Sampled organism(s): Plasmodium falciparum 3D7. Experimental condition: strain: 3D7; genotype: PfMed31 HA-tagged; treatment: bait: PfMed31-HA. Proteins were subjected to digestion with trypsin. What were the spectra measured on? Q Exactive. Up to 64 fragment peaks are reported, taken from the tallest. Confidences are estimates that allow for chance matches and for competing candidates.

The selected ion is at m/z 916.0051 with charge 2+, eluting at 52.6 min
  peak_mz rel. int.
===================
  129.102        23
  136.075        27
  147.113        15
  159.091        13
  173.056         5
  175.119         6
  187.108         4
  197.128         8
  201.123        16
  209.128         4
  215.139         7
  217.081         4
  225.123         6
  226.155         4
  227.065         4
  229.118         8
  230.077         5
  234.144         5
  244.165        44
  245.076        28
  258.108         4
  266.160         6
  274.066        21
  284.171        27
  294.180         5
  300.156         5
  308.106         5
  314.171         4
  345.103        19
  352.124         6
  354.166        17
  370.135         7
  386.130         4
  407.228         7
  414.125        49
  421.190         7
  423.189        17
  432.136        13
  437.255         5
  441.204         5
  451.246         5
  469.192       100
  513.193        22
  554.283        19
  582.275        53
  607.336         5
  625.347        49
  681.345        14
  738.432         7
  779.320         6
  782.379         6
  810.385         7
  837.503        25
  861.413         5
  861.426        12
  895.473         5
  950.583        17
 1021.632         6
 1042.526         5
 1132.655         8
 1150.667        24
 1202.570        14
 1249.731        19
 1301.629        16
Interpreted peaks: b4 (469.192), b5 (582.275), y5 (625.347), int(ED) (245.076), y2 (284.171), y7 (837.503), y10 (1150.667), y1-H2O (129.102), a5 (554.283), y11 (1249.731), y8 (950.583), b3 (354.166), int(DL-CO) (201.123), y1 (147.113), b6 (681.345), y10-H2O (1132.655), a2 (197.128), int(DL) (229.118), b7 (810.385), y6 (738.432), b2 (225.123), y2-H2O (266.160), int(VEA) (300.156), int(EAI) (314.171), int(ED-H2O) (227.065), int(ED-CO) (217.081)
Proposed sequence: (-17.03)-QIEDLVEAIVLPMLHK, high, 99%
Modifications: cyclisation to pyroglutamate on the N-terminus
Elemental formula: C84H139N19O24S
Theoretical neutral mass: 1829.9961 Da
Mass error: -0.3 ppm
Bonds covered: 12 of 15
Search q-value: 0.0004
Protein match: 26S protease regulatory subunit 6A, putative (PF3D7_1130400, Q8II60)
Location: 194-209
Species: Plasmodium falciparum
Stretches of unproven order: Q1-I2, P12-L14